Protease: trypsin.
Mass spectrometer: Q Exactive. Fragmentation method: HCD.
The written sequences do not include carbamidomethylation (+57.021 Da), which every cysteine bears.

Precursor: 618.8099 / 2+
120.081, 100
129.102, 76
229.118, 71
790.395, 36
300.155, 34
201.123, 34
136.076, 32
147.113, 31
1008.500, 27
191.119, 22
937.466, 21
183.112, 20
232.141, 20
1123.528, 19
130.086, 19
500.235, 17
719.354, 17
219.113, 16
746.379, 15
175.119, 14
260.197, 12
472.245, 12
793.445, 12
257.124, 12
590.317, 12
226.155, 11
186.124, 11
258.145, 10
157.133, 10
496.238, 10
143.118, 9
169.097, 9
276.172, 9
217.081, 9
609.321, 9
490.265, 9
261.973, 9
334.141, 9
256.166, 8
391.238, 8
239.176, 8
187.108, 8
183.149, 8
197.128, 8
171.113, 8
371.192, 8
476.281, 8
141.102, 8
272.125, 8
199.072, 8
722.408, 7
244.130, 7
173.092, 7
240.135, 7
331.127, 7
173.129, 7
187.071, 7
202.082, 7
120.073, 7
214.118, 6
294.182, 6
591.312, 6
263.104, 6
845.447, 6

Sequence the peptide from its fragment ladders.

The neutral mass of the precursor (m/z 618.8099, 2+) is 1235.605 Da.

y series from the C-terminal end, starting value H2O + H+ (19.018):
y1 147.113: +128.095 = K
y2 260.197: +113.084 = L/I
y ion 590.317: +330.120 = an unread stretch
y ion 719.354: +129.037 = E
y ion 790.395: +71.041 = A
y ion 937.466: +147.071 = F
y ion 1008.500: +71.034 = A
y ion 1123.528: +115.028 = D
Remainder from the last y ion to MH+: 113.08 = L/I

b series, N-terminal end first, starting from the mass of a proton (1.007):
b2 229.118: +228.111 = a gap that fits D + L/I, or E + V, or M + P (order open)
b3 300.155: +71.037 = A

Sequence with mass gaps: LDAFAE[330.120]LK. Any L could be I.

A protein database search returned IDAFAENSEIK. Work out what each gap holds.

The gap of 330.120 is NSE, calculated 330.118.
Calculated mass 1235.603 Da; observed 1235.605 Da.

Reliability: near certain, 99%
Peaks accounted for:
m/z 120.08: imm(F)
m/z 129.10: y1-H2O
m/z 130.09: y1-NH3
m/z 147.11: y1
m/z 187.07: internal-DA
m/z 191.12: internal-AF-CO
m/z 199.07: internal-SE-H2O
m/z 201.12: a2
m/z 202.08: internal-NS
m/z 217.08: internal-SE
m/z 219.11: internal-AF
m/z 229.12: b2
m/z 260.20: y2
m/z 300.16: b3
m/z 331.13: internal-ENS
m/z 334.14: internal-DAF
m/z 496.24: y9-NH3++
m/z 590.32: y5
m/z 719.35: y6
m/z 790.40: y7
m/z 937.47: y8
m/z 1008.50: y9
m/z 1123.53: y10